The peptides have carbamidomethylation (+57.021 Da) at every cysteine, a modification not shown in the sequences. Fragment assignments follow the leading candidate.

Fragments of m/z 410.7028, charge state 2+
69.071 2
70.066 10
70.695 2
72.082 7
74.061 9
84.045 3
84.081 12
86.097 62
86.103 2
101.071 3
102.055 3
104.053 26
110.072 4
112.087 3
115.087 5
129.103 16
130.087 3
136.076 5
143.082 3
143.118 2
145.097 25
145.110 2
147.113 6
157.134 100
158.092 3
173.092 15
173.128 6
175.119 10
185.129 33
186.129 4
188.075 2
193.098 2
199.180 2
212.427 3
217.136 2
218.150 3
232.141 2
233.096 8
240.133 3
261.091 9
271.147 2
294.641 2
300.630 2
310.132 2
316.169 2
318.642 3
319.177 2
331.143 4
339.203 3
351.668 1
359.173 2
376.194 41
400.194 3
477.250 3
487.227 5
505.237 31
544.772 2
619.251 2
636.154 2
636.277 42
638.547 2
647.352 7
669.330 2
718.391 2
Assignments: 175.119 -> y1+ +R | 232.141 -> y2+ +G | 376.194 -> y4+ +GS | 505.237 -> y5+ +E | 636.277 -> y6+ +M | 318.642 -> y6++ | 185.129 -> b2+ +AI | 316.169 -> b3+ +M | 158.092 -> y1-NH3+ | 487.227 -> y5-H2O+ | 619.251 -> y6-NH3+ | 310.132 -> y6-NH3++ | 157.134 -> a2+ | 233.096 -> internal-ME-CO | 261.091 -> internal-ME | 84.045 -> E-H2O immonium | 86.097 -> L/I immonium | 102.055 -> E immonium | 104.053 -> M immonium | 112.087 -> R-NH3 immonium
Putative IDs: {"AIMEGSGR": "near certain, 99%"}
PTMs: none | Monoisotopic mass: 819.3909 Da | Precursor mass error: +0.2 ppm | Intensity explained: 67% | Cleavages seen: 5 of 7 | Organism: Mus musculus

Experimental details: The sample was taken from Mus musculus. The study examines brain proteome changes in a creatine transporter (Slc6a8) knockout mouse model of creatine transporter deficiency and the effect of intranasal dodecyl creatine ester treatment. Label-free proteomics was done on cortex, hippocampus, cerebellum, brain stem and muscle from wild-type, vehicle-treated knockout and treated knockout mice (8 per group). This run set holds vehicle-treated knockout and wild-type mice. Digested with trypsin. Run on Q Exactive HF, fragmented with HCD.